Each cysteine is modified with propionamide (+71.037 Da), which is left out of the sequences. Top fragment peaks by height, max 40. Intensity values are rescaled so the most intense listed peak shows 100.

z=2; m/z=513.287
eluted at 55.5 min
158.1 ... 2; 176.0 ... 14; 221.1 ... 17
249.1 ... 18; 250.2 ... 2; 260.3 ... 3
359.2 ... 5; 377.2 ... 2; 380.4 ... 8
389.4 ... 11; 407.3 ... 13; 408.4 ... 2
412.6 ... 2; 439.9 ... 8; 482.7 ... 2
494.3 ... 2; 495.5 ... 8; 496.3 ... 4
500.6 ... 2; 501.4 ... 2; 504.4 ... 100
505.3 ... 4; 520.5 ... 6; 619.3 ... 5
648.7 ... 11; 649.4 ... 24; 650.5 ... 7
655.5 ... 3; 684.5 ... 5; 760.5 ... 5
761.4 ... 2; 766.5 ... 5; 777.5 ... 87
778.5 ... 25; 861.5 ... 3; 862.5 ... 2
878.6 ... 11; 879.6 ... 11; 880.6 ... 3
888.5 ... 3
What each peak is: 260.3 y2; 407.3 y3; 520.5 y4; 649.4 y5; 777.5 y6; 878.6 y7; 439.9 y7^2+; 249.1 b2; 377.2 b3; 619.3 b5; 766.5 b6; 879.6 b7; 760.5 y6-NH3; 380.4 y6-H2O^2+; 359.2 b3-H2O; 221.1 a2; 389.4 y3-H2O or y6^2+; 504.4 precursor-H2O^2+; 408.4 y3 iso1; 650.5 y5 iso1; 761.4 y6-NH3 iso1; 778.5 y6 iso1; 880.6 b7 iso1
Ranking:
- FTQEIFLK (prob. 0.99)
Chemical formula: C50H76N10O13
Bond coverage: 7 of 7
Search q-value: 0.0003
Precursor neutral mass: 1024.559 Da

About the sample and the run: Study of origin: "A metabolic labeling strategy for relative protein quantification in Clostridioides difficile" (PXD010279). Sample from Clostridioides difficile 630. Sample conditions: strain: 630Δerm; material: cells; extract: cytosolic protein fraction; medium: brain heart infusion (BHI) complex medium; time: late exponential phase; internal standard: 15N-labelled cells grown on 15N-CDCM. The proteins underwent trypsin digestion. Instrument used: LTQ Orbitrap Velos. Fragmentation used: CID. Fragments were measured at unit resolution, so match them within 0.5 m/z.